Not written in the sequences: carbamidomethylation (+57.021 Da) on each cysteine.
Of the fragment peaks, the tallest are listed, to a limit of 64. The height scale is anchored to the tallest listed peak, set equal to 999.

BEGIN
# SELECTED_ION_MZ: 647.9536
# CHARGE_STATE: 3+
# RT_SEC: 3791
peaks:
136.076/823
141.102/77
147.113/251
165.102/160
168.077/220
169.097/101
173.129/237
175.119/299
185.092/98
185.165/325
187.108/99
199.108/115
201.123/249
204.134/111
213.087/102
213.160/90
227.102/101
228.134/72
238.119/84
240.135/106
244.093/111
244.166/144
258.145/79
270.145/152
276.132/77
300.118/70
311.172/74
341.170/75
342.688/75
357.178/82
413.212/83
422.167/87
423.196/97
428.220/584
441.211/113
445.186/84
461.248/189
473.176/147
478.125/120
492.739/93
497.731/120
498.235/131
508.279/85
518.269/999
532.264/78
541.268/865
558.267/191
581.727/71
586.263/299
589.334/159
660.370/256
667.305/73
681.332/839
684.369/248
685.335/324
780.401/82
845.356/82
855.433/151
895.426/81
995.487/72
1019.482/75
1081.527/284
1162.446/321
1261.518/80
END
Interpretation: YGDHIVCSDDVYGGTQR (99%)
Mods: only the fixed ones; Formula: C81H120N24O30S; Theoretical neutral mass: 1940.8323 Da; Explained intensity: 43%; Bonds covered: 10 of 16; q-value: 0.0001; Protein's organism: Caenorhabditis elegans; Neutral mass: 1940.839 Da; Order not fixed by the main ion series: Y1-H4, S8-D9, G14-Q16
What each peak is: immonium Y (136.08), y1 (175.12), y6 2+ (341.17), int. GDHI (423.20), a4 (445.19), y4 (461.25), b4 (473.18), int. CSDD (478.13), y5 (518.27), a5 (558.27), b10 2+ (581.73), b5 (586.26), y6 (681.33), b6 (685.34), y7 (780.40), b7 (845.36), y8 (895.43), b10 (1162.45), b11 (1261.52)

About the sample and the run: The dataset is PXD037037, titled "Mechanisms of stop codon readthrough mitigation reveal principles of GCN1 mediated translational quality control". Organisms in this study: Caenorhabditis elegans and Homo sapiens. The proteins were cleaved with trypsin. Instrument = Q Exactive HF; fragmentation = HCD.